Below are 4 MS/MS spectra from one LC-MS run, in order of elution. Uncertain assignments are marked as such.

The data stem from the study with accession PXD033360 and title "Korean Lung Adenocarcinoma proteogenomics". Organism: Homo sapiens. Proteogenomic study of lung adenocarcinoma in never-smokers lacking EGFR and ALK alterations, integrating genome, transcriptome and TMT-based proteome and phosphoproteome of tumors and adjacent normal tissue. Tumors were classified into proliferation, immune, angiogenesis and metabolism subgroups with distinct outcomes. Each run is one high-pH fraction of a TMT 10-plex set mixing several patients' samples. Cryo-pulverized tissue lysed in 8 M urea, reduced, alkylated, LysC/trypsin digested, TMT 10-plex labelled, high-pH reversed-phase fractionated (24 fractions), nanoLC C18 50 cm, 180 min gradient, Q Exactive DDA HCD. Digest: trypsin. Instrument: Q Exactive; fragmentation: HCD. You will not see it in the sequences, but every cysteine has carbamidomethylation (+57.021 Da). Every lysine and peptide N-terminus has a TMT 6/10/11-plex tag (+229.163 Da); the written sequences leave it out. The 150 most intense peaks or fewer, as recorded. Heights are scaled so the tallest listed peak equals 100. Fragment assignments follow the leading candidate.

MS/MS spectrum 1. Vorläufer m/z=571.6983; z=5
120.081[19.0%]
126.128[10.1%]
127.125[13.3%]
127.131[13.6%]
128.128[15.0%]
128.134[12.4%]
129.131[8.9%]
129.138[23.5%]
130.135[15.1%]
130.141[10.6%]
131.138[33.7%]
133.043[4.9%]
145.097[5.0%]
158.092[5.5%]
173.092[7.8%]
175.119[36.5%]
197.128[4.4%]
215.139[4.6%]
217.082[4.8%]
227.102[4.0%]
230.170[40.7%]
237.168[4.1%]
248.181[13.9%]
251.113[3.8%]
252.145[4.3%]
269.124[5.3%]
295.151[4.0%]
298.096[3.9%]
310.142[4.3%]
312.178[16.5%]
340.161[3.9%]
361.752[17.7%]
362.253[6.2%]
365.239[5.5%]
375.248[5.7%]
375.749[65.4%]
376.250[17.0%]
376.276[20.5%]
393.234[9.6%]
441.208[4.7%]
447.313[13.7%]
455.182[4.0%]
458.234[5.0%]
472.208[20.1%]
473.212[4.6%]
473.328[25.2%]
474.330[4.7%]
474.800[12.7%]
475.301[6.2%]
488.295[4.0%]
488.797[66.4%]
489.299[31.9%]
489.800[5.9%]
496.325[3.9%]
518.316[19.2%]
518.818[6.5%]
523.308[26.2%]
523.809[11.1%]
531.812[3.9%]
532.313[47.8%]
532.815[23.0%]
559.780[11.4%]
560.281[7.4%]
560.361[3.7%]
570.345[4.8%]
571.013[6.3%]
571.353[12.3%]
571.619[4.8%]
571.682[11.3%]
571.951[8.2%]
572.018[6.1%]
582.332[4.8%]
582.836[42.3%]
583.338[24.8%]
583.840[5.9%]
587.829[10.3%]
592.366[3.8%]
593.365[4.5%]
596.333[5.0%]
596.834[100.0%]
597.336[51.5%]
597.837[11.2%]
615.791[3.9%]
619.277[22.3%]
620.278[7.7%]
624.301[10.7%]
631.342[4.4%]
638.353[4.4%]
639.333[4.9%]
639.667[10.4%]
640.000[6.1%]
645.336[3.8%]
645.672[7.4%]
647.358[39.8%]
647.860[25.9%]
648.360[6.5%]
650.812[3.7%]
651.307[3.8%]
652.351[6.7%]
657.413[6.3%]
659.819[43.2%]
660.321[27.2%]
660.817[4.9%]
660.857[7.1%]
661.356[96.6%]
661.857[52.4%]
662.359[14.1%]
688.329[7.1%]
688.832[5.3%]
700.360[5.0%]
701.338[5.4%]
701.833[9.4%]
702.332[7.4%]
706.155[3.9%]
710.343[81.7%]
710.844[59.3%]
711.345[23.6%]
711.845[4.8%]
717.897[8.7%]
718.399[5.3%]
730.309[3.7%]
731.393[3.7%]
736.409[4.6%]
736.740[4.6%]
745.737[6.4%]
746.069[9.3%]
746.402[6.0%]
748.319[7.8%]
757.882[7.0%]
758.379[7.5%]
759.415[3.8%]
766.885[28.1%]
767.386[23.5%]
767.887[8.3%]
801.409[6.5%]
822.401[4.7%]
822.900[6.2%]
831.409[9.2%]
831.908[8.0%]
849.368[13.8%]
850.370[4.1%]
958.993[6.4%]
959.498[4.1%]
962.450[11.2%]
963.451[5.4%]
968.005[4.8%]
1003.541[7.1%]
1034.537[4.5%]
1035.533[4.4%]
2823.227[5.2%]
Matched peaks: y1 at 175.119, y2 at 312.178, y3 at 472.208, y4 at 619.277, y4++ at 310.142, y5 at 748.319, y6 at 849.368, y7 at 962.450, y8++ at 559.780, y9++ at 624.301, y10++ at 659.819, y11++ at 710.343, y12++ at 766.885, y13++ at 831.409, b1 at 393.234, b2++ at 375.749, b4++ at 488.797, b5++ at 532.313, b6++ at 596.834, b7++ at 661.356, b8++ at 717.897, b12+++ at 631.342, b15+++ at 745.737, y1-NH3 at 158.092, y2-NH3 at 295.151, y3-NH3 at 455.182, y5-H2O at 730.309, y9-NH3++ at 615.791, y10-H2O++ at 650.812, y10-NH3++ at 651.307, y11-H2O++ at 701.338, y11-NH3++ at 701.833, y12-H2O++ at 757.882, y12-NH3++ at 758.379, y13-H2O++ at 822.401, y13-NH3++ at 822.900, b5-H2O++ at 523.308, b6-H2O++ at 587.829, b7-H2O++ at 652.351, b9-H2O++ at 759.415, a1 at 365.239, int. TA-CO at 145.097, int. TA at 173.092, int. LT-H2O at 197.128, int. LT at 215.139, int. ES at 217.082, int. PE at 227.102, int. CH at 298.096, int. TAER at 458.234, imm(F) at 120.081, imm(C(cam)) at 133.043, intact tag at 230.170, reporter ion at 126.128, reporter ion at 127.125, reporter ion at 127.131, reporter ion at 128.128, reporter ion at 128.134, reporter ion at 129.131, reporter ion at 129.138, reporter ion at 130.135, reporter ion at 130.141, reporter ion at 131.138, b2++ isotope at 376.250, y3 isotope at 473.212, b4++ isotope at 489.299, b4++ 2nd isotope at 489.800, b5-H2O++ isotope at 523.809, b5++ isotope at 532.815, y8++ isotope at 560.281, b6++ isotope at 597.336, b6++ 2nd isotope at 597.837, y4 isotope at 620.278, y10++ isotope at 660.321, y10++ 2nd isotope at 660.817, b7++ isotope at 661.857, b7++ 2nd isotope at 662.359, y11-NH3++ isotope at 702.332, y11++ isotope at 710.844, y11++ 2nd isotope at 711.345, y11++ 3rd isotope at 711.845, b8++ isotope at 718.399, b15+++ isotope at 746.069, b15+++ 2nd isotope at 746.402, y12++ isotope at 767.386, y12++ 2nd isotope at 767.887, y13++ isotope at 831.908, y6 isotope at 850.370, y7 isotope at 963.451
ID: YKPESEELTAERITEFCHR as its M+1 isotope
P(correct): 0.99
Calculated monoisotopic mass: 2852.4533 Da
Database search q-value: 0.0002
Protein: Protein disulfide-isomerase (P4HB, P07237)
Taxon: Homo sapiens

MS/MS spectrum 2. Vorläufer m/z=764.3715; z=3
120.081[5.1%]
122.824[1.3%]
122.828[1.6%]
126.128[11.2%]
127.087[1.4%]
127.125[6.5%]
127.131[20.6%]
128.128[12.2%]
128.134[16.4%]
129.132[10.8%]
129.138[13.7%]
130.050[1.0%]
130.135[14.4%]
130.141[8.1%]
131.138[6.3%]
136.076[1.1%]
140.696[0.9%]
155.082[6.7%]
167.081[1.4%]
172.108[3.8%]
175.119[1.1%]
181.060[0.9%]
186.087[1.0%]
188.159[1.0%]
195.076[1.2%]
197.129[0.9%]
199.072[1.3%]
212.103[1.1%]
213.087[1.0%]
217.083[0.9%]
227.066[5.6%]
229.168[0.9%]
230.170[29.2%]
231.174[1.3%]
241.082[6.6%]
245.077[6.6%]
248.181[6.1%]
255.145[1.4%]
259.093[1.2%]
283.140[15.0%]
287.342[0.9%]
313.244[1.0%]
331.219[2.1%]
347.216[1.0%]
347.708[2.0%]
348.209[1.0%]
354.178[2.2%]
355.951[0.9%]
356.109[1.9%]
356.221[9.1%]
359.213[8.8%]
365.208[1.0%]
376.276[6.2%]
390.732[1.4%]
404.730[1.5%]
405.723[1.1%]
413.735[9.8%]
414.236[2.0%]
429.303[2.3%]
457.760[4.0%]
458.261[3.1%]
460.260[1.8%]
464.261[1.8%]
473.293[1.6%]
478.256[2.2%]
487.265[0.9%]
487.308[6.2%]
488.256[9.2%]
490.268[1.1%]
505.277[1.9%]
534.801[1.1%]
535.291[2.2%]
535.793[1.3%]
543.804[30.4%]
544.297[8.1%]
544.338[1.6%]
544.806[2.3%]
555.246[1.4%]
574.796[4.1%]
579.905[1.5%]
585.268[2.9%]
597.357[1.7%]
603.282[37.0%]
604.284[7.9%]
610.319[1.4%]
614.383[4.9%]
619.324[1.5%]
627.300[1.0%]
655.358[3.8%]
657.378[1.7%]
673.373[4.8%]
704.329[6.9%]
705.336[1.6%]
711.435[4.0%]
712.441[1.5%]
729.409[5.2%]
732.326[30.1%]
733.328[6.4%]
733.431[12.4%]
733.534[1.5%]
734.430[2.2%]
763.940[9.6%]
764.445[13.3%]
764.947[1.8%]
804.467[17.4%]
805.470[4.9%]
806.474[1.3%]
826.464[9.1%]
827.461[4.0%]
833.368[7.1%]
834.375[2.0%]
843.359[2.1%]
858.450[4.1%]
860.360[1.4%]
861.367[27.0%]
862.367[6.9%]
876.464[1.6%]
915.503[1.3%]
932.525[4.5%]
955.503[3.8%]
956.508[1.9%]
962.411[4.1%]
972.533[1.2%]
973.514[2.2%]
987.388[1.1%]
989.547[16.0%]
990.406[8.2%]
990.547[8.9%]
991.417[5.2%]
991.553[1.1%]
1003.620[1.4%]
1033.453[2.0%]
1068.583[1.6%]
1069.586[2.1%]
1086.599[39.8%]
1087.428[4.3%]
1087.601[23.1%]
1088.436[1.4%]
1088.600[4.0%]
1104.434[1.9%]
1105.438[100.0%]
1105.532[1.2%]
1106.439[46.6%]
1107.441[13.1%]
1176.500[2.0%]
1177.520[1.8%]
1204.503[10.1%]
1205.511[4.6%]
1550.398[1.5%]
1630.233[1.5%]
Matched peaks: y4 at 733.431, y5 at 804.467, y6 at 932.525, y7 at 989.547, y8 at 1086.599, y8++ at 543.804, b1 at 359.213, b2 at 488.256, b3 at 603.282, b4 at 732.326, b5 at 861.367, b6 at 990.406, b7 at 1105.438, b8 at 1204.503, y6-NH3 at 915.503, y6-H2O++ at 457.760, y8-H2O at 1068.583, y8-H2O++ at 534.801, y8-NH3++ at 535.291, b3-H2O at 585.268, b5-H2O at 843.359, b7-H2O at 1087.428, a1 at 331.219, a2 at 460.260, a4 at 704.329, a5 at 833.368, a6 at 962.411, int. PG-CO at 127.087, int. PG at 155.082, int. GQ at 186.087, int. VP at 197.129, int. ED-CO at 217.083, int. ED-H2O at 227.066, int. EE-H2O at 241.082, int. ED at 245.077, int. EE at 259.093, int. PGQ at 283.140, int. PGQA at 354.178, int. AK at 429.303, int. KD at 473.293, int. GQAK at 614.383, int. AKDE at 673.373, int. PGQAK at 711.435, int. PGQAKD at 826.464, intact tag at 230.170, reporter ion at 126.128, reporter ion at 127.125, reporter ion at 127.131, reporter ion at 128.128, reporter ion at 128.134, reporter ion at 129.132, reporter ion at 129.138, reporter ion at 130.135, reporter ion at 130.141, reporter ion at 131.138, intact tag isotope at 231.174, y6-H2O++ isotope at 458.261, y8-NH3++ isotope at 535.793, b3 isotope at 604.284, a4 isotope at 705.336, int. PGQAK isotope at 712.441, b4 isotope at 733.328, y4 isotope at 734.430, y5 isotope at 805.470, y5 2nd isotope at 806.474, int. PGQAKD isotope at 827.461, a5 isotope at 834.375, b5 isotope at 862.367, y7 isotope at 990.547, b6 isotope at 991.417, y7 2nd isotope at 991.553, y8-H2O isotope at 1069.586, y8 isotope at 1087.601, b7-H2O isotope at 1088.436, y8 2nd isotope at 1088.600, b7 isotope at 1106.439, b7 2nd isotope at 1107.441, b8 isotope at 1205.511
ID: EEDEEEDVPGQAKDEL as its M+1 isotope
P(correct): 0.99
Calculated monoisotopic mass: 2289.0902 Da
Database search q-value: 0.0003
Protein: Calreticulin (CALR, P27797)
Taxon: Homo sapiens

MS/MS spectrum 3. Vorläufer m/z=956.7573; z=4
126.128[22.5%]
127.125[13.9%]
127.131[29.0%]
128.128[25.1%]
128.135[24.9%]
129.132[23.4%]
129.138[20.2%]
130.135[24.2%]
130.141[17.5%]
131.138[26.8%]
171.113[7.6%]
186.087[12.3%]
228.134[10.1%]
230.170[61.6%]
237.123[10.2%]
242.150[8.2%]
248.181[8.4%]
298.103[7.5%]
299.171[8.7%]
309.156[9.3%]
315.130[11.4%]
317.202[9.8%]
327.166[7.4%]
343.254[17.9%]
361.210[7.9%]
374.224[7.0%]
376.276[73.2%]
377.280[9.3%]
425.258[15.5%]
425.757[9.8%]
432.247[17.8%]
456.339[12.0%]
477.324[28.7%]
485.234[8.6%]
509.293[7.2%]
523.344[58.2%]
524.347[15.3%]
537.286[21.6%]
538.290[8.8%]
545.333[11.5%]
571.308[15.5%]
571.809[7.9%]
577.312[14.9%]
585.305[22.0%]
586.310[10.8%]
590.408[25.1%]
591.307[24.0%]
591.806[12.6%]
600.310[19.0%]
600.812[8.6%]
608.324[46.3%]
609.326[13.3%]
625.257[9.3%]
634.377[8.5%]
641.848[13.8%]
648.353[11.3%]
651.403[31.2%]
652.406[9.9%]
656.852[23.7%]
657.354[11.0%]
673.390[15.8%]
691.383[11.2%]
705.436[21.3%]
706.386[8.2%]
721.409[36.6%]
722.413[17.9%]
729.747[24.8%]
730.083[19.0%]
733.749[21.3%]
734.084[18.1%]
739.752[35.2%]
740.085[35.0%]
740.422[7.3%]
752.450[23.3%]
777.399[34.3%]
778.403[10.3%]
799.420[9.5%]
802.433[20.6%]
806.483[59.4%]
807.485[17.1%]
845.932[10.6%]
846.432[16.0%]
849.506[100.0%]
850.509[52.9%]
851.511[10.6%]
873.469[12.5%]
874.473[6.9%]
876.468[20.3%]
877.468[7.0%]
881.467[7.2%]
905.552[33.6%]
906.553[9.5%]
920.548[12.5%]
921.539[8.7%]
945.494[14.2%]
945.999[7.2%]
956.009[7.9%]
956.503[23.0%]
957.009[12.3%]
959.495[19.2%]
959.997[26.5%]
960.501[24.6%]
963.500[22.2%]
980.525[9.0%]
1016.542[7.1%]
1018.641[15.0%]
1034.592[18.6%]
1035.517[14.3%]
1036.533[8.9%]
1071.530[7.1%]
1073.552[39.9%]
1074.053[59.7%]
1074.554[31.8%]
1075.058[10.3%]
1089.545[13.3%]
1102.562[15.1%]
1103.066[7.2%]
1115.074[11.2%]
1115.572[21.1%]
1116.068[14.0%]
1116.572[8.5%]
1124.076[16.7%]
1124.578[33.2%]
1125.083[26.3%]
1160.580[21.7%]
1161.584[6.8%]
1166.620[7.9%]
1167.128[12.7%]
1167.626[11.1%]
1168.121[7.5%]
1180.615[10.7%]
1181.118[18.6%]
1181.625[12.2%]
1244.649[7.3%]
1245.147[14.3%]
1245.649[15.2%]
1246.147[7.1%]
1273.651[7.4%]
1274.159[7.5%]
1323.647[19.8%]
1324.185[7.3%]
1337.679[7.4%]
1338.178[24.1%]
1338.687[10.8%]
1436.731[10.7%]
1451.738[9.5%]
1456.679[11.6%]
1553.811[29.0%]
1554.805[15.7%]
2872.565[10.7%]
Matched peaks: y1 at 376.276, y2 at 523.344, y3 at 651.403, y4 at 752.450, y5 at 849.506, y5++ at 425.258, y6 at 920.548, y7 at 1034.592, b1 at 317.202, b2 at 374.224, b3 at 537.286, b4 at 608.324, b5 at 721.409, b13++ at 845.932, b15++ at 959.495, b17++ at 1073.552, b18++ at 1124.076, b19++ at 1180.615, b20++ at 1245.147, b21++ at 1273.651, b22++ at 1338.178, b24++ at 1451.738, y3-NH3 at 634.377, b18-H2O++ at 1115.074, b18-NH3++ at 1115.572, a3 at 509.293, int. LNA at 299.171, int. PTQ-H2O at 309.156, int. QAD at 315.130, int. PTQ at 327.166, intact tag at 230.170, reporter ion at 126.128, reporter ion at 127.125, reporter ion at 127.131, reporter ion at 128.128, reporter ion at 128.135, reporter ion at 129.132, reporter ion at 129.138, reporter ion at 130.135, reporter ion at 130.141, reporter ion at 131.138, y1 isotope at 377.280, y5++ isotope at 425.757, y2 isotope at 524.347, b3 isotope at 538.290, b4 isotope at 609.326, y3 isotope at 652.406, b5 isotope at 722.413, b13++ isotope at 846.432, y5 isotope at 850.509, y5 2nd isotope at 851.511, b15++ isotope at 959.997, b15++ 2nd isotope at 960.501, b17++ isotope at 1074.053, b17++ 2nd isotope at 1074.554, b17++ 3rd isotope at 1075.058, b18-NH3++ isotope at 1116.068, b18-NH3++ 2nd isotope at 1116.572, b18++ isotope at 1124.578, b18++ 2nd isotope at 1125.083, b19++ isotope at 1181.118, b19++ 2nd isotope at 1181.625, b20++ isotope at 1245.649, b20++ 2nd isotope at 1246.147, b21++ isotope at 1274.159, b22++ isotope at 1338.687
ID: SGYAIQADEEQLRVQLDTIQ(+0.98)GELNAPTQFK as its M+2 isotope
P(correct): 0.60
Alternatives: SGYAIQADEEQLRVQLDTIQGELNAPTQFK as its M+3 isotope, probability 0.15; SGYAIQADEEQLRVQ(+0.98)LDTIQGELNAPTQFK as its M+2 isotope, probability 0.05
Deamidation and a 13C precursor both add about 1 Da.
Protein: Nucleoporin p54 (NUP54, Q7Z3B4)
Taxon: Homo sapiens

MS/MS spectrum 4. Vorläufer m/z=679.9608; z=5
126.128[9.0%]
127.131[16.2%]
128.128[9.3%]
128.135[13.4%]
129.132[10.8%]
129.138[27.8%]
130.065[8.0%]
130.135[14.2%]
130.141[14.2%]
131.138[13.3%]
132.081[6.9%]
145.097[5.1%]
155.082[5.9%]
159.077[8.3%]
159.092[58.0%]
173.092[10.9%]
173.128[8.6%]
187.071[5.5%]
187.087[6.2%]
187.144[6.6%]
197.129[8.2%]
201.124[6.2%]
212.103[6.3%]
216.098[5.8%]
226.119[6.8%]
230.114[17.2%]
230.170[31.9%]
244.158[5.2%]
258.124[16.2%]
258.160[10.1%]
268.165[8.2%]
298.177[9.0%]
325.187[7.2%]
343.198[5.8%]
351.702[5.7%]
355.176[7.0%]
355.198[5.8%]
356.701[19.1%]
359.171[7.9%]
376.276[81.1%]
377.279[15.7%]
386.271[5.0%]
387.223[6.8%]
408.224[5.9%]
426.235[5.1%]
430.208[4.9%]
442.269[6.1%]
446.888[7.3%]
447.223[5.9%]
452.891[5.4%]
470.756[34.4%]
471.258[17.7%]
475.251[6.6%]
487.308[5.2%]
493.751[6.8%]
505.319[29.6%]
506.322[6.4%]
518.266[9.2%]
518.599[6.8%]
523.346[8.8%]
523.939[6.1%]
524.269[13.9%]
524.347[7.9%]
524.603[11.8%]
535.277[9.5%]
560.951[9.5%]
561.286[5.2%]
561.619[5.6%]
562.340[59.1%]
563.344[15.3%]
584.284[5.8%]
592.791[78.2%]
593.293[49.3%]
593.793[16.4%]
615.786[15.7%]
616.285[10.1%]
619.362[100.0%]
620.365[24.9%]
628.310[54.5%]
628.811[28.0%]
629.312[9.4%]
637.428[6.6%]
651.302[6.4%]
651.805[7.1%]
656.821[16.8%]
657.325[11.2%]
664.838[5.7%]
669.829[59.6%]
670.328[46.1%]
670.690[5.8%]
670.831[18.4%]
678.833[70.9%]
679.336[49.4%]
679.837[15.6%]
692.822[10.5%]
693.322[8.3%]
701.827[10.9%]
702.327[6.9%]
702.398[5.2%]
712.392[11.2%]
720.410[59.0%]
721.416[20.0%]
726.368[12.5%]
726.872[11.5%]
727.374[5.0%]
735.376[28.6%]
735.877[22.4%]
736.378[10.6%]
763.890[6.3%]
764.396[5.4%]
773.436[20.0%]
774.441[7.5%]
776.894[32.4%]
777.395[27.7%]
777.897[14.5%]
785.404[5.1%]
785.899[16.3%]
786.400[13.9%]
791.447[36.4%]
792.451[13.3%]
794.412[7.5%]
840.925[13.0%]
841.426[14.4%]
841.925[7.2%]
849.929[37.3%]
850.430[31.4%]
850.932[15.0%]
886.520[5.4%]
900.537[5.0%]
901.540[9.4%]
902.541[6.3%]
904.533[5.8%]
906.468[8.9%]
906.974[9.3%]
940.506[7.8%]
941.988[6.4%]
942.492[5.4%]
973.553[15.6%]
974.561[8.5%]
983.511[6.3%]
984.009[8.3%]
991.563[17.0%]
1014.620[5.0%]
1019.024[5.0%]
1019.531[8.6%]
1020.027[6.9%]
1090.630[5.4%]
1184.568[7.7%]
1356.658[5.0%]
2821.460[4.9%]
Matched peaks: y1 at 376.276, y2 at 505.319, y3 at 562.340, y4 at 619.362, y5 at 720.410, y6 at 791.447, y7 at 904.533, y8 at 991.563, y9 at 1090.630, b1 at 386.271, y2-H2O at 487.308, y2-H2O++ at 244.158, y5-H2O at 702.398, y5-H2O++ at 351.702, y6-H2O at 773.436, y6-H2O++ at 387.223, y7-H2O at 886.520, y8-H2O at 973.553, b4-CH4SO at 712.392, b6-CH4SO at 940.506, b6-H2O++ at 493.751, b8-CH4SO at 1184.568, b8-H2O++ at 615.786, b9-H2O++ at 651.302, b10-CH4SO at 1356.658, b10-H2O++ at 701.827, int. ATG-H2O at 212.103, int. TGG at 216.098, int. ATG at 230.114, int. LTQ-H2O at 325.187, int. LTQ at 343.198, int. TAW at 359.171, int. ATAW at 430.208, imm(W) at 159.092, intact tag at 230.170, reporter ion at 126.128, reporter ion at 127.131, reporter ion at 128.128, reporter ion at 128.135, reporter ion at 129.132, reporter ion at 129.138, reporter ion at 130.135, reporter ion at 130.141, reporter ion at 131.138, y1 isotope at 377.279, y2 isotope at 506.322, y3 isotope at 563.344, b8-H2O++ isotope at 616.285, y4 isotope at 620.365, b9-H2O++ isotope at 651.805, b10-H2O++ isotope at 702.327, y5 isotope at 721.416, y6-H2O isotope at 774.441, y6 isotope at 792.451, y8-H2O isotope at 974.561
ID: RM(+15.99)QDLDEDATLTQLATAWVSLATGGEK as its M+1 isotope
P(correct): 0.75
Alternatives: RMQDLDEDATLTQLATAW(+15.99)VSLATGGEK as its M+1 isotope, probability 0.15
Localization is not certain.
Protein: Coatomer subunit epsilon (COPE, O14579)
Taxon: Homo sapiens